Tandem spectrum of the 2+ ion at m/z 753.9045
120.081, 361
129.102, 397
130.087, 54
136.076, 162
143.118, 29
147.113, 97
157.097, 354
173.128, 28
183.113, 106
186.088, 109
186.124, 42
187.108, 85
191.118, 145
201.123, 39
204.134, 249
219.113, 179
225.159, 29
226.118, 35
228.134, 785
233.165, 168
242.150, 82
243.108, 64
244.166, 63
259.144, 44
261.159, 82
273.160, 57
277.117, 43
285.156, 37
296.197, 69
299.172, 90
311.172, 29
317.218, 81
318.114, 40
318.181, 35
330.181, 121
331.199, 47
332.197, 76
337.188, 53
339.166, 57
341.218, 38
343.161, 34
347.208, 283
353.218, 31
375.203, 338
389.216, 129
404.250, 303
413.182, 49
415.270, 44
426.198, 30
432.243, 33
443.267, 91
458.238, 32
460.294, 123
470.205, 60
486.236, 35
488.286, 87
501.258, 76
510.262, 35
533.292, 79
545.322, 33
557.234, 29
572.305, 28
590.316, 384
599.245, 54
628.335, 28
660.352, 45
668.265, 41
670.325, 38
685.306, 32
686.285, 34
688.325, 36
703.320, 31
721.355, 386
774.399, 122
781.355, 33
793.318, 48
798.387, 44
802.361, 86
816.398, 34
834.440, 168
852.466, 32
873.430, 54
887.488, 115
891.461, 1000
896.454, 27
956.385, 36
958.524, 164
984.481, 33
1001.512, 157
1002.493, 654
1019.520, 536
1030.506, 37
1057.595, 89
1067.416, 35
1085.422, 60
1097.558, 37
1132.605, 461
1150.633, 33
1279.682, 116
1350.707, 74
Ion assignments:
120.081	imm. F
129.102	a2
130.087	y1-NH3
147.113	y1
157.097	b2
173.128	internal-SI-CO
183.113	internal-SI-H2O
186.088	internal-QG
186.124	y2-H2O
187.108	y2-NH3
191.118	internal-AF-CO
201.123	internal-SI
204.134	y2
219.113	internal-AF
228.134	b3
233.165	internal-FI-CO
242.150	internal-IQ
261.159	internal-FI
299.172	internal-IQG
317.218	y3
318.114	internal-MGE
318.181	internal-VAF
332.197	internal-AFI
347.208	a4
375.203	b4
389.216	internal-FIQ
404.250	y4
460.294	a5
488.286	b5
501.258	y10-H2O²⁺
510.262	y10²⁺
533.292	y5
572.305	y6-H2O
590.316	y6
721.355	y7
834.440	y8
891.461	y9
1001.512	y10-H2O
1002.493	y10-NH3
1019.520	y10
1132.605	y11
1279.682	y12
1350.707	y13
Rank 1: GVAFIQGLMGESIGK, probability 99%
PTMs: none; Elemental formula: C67H111N17O20S; Calculated monoisotopic mass: 1505.7912 Da; Precursor error: +2.2 ppm; Intensity explained: 76%; Bonds covered: 13 of 14; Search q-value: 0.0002; Source protein: Endopeptidase PepO (pepO, D8DW82); Protein positions: 345-359; Precursor neutral mass: 1505.794 Da; Residues the ladder does not order: G1-V2

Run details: The biological source of the sample is Segatella baroniae B14. Enzyme: trypsin. Which instrument and fragmentation? Q Exactive HF and HCD.